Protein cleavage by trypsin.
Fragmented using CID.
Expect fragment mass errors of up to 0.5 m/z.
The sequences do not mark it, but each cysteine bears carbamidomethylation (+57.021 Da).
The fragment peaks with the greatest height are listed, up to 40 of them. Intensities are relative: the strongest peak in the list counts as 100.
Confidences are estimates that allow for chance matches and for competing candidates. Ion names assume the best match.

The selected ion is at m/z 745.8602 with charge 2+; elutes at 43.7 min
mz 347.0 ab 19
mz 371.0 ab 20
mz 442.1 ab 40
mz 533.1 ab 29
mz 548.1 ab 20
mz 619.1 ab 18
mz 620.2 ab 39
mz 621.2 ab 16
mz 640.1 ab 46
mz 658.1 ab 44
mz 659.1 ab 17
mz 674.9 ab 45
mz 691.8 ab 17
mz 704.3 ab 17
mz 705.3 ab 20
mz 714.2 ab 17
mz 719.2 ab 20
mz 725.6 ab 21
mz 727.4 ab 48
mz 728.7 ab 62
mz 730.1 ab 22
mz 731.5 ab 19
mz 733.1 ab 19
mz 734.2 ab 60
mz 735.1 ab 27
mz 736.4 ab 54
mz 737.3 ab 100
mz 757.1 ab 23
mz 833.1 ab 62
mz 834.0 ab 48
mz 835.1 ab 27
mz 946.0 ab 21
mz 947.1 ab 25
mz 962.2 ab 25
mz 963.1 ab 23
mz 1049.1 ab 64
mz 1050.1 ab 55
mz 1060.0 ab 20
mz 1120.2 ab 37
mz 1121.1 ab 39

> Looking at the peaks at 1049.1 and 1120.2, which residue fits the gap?
The spacing comes out at 71.1. That corresponds to alanine (A), residue mass 71.0.

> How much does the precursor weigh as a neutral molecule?
The m/z less the proton mass (1.00728), all multiplied by 2, is 1489.706 Da.

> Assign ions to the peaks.
347.0 [y3 +AEK], 533.1 [y4 +W], 620.2 [y5 +S], 734.2 [y6 +N], 833.1 [y7 +V], 962.2 [y8 +E], 1049.1 [y9 +S], 1120.2 [y10 +A], 674.9 [y12^2 +EV], 371.0 [b4], 442.1 [b5 +A], 658.1 [b7 +SE], 757.1 [b8 +V], 640.1 [b7-H2O], 621.2 [y5 13C], 659.1 [b7 13C], 735.1 [y6 13C]

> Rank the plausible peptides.
AAEVASEVNSWAEK 99%

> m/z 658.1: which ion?
m/z 658.1 = b7; the first 7 residues (AAEVASE), charge 1+.

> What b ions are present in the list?
b4, b5, b7 and b8.

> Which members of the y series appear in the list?
y3, y4, y5, y6, y7, y8, y9, y10 and y12.